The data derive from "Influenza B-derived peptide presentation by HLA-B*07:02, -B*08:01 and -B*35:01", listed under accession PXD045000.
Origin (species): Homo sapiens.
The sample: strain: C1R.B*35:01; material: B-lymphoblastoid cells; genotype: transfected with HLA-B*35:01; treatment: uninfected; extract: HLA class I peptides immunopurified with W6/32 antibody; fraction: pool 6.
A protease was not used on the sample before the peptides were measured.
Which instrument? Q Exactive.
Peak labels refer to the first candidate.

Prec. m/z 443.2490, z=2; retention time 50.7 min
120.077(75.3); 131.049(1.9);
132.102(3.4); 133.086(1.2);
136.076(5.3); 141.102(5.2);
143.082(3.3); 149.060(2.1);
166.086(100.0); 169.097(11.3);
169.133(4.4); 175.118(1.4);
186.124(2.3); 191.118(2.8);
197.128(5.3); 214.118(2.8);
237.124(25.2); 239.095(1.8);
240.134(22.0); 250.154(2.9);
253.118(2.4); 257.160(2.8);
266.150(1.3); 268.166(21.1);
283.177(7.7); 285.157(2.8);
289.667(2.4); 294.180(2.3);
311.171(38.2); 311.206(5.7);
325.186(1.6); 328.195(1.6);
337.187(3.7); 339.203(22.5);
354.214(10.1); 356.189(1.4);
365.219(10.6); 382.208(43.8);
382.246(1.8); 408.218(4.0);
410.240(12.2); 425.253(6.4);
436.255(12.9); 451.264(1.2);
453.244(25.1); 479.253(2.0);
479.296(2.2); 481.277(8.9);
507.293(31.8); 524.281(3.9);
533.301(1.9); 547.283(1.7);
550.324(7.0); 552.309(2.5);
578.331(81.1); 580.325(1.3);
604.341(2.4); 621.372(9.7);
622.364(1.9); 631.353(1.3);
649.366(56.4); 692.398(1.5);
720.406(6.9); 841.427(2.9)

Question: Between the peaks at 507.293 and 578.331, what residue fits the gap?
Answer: The distance between the peaks is 71.038, which fits the residue mass of alanine (A), 71.037.

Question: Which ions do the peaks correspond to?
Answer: 141.10 is a2 | 143.08 is internal AA | 166.09 is y1 | 169.10 is b2 | 214.12 is internal AAA | 237.12 is y2 | 240.13 is internal PAA | 268.17 is internal LGP | 285.16 is internal AAAA | 311.17 is internal PAAA | 311.21 is a4 | 339.20 is b4 | 382.21 is internal PAAAA | 436.26 is b5 | 479.30 is a6 | 507.29 is b6 | 547.28 is y6 | 578.33 is b7 | 621.37 is a8 | 631.35 is b8-H2O | 649.37 is b8 | 720.41 is b9

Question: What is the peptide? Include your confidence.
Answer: {"PALGPAAAAF": "99%"}

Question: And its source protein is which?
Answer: Beta-2-syntrophin (SNTB2, Q13425), residues 61 to 70.